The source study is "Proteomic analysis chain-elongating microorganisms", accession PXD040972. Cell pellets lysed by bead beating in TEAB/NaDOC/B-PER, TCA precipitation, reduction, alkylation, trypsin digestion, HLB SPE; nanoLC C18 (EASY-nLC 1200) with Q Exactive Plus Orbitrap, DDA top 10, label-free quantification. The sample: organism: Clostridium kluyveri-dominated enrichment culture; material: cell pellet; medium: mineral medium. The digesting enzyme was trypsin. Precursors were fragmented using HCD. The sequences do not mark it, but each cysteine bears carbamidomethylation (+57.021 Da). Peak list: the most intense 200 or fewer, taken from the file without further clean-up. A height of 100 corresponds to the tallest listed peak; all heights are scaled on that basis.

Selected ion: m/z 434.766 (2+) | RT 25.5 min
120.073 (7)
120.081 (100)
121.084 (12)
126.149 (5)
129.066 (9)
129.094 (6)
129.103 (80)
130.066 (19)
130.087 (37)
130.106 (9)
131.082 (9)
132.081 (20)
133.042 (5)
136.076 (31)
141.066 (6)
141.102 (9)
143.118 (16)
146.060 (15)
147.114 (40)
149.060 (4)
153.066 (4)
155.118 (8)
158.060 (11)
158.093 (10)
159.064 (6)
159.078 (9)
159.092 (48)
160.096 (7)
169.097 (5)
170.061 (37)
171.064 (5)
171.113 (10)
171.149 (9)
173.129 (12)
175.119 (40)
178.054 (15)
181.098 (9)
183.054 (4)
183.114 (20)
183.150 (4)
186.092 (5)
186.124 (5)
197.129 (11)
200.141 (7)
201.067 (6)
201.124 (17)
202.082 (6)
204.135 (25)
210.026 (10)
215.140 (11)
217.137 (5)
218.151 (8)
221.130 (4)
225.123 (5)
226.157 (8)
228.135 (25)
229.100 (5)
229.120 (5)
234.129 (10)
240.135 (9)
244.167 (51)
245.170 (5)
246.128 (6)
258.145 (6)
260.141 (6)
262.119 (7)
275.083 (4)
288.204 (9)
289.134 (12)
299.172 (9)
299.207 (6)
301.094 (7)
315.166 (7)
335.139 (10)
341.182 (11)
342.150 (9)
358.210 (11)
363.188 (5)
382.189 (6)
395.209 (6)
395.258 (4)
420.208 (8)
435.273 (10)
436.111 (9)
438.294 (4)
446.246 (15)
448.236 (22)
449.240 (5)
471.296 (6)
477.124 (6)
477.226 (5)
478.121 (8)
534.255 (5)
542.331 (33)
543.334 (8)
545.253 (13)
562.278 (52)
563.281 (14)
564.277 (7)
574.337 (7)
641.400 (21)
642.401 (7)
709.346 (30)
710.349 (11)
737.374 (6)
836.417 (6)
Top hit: GAVVALNPK [very high]
Mods: none | Chemical formula: C39H69N11O11 | Calculated mass: 867.5178 Da | Intensity explained: 26% | Measured neutral mass: 867.517 Da | Residues whose order the peaks leave open: G1-A2
Fragment annotation:
- 147.114: y1
- 244.167: y2
- 358.210: y3
- 471.296: y4
- 542.331: y5
- 641.400: y6
- 129.066: b2
- 228.135: b3
- 129.103: y1-H2O
- 130.087: y1-NH3
- 226.157: y2-H2O
- 341.182: y3-NH3
- 200.141: a3
- 130.106: y1-H2O isotope
- 245.170: y2 isotope
- 543.334: y5 isotope
- 642.401: y6 isotope